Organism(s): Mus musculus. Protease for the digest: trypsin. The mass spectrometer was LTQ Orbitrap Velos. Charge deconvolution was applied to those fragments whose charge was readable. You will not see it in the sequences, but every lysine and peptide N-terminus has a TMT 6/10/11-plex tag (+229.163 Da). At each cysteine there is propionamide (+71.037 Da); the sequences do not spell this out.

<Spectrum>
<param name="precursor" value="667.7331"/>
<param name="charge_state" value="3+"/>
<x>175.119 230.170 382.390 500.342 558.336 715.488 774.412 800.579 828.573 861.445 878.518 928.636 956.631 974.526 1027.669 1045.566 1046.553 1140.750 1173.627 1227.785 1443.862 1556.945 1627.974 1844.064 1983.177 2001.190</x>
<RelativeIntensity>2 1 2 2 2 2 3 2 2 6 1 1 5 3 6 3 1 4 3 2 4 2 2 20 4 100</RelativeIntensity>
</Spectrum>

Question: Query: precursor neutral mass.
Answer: It comes to 2000.177 Da, via (m/z − 1.00728) × 3.

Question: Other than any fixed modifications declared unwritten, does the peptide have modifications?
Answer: No reportable modification.

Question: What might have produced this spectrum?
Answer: KQLQALSSELAQAR
Est. probability: 99%

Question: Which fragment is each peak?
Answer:
175.12  y1
230.17  intact tag
558.34  y5
715.49  b2
774.41  y7
800.58  a3
828.57  b3
861.45  y8
878.52  b12++
928.64  a4
956.63  b4
974.53  y9
1027.67  b5
1045.57  y10
1140.75  b6
1173.63  y11
1227.79  b7
1443.86  b9
1556.95  b10
1627.97  b11
2001.19  prec

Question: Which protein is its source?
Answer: Radixin (Rdx, P26043), residues 526 to 539.

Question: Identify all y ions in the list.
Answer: y1, y5, y7, y8, y9, y10 and y11.